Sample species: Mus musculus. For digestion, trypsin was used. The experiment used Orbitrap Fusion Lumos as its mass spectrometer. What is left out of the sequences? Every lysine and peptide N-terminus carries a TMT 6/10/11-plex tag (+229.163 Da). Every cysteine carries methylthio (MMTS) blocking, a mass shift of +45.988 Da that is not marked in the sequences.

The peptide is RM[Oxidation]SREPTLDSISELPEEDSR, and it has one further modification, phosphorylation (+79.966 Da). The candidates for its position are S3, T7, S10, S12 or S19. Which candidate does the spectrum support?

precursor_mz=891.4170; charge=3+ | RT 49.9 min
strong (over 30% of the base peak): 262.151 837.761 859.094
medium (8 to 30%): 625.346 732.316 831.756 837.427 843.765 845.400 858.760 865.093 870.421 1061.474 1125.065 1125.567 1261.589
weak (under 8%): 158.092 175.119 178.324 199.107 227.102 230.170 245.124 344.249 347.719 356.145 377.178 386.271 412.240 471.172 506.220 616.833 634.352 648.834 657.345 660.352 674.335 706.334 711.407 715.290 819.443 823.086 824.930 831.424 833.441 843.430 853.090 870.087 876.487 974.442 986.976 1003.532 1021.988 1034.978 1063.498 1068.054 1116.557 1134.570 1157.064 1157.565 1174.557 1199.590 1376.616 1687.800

It sits on S3: RM[Oxidation]S[Phospho]REPTLDSISELPEEDSR. With the modification on S3 there is a fit to y17++ at 986.976 and y15 at 1687.800; with it on T7 there is not. Putting the modification on S3 matches b9++ at 706.334, y11 at 1261.589 and y15 at 1687.800; putting it on S10 does not. Fits S3, not S12: y10 at 1174.557, y11 at 1261.589 and y15 at 1687.800.

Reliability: 95%
Alternatives: RM[Oxidation]SREPT[Phospho]LDSISELPEEDSR (prob. 5%)
Fragment assignments (best match):
- 158.092: y1-NH3
- 175.119: y1
- 230.170: whole tag
- 245.124: y2-NH3
- 262.151: y2
- 356.145: internal PEE
- 377.178: y3
- 386.271: b1
- 471.172: internal PEED
- 506.220: y4
- 657.345: b9-H3PO4++
- 706.334: b9++
- 715.290: y6-NH3
- 732.316: y6
- 845.400: y7
- 858.760: precursor-H3PO4+++
- 870.087: precursor-CH4SO+++
- 974.442: y8
- 986.976: y17++
- 1061.474: y9
- 1157.064: b18-H3PO4++
- 1157.565: b18-H3PO4++ M+1
- 1174.557: y10
- 1261.589: y11
- 1376.616: y12
- 1687.800: y15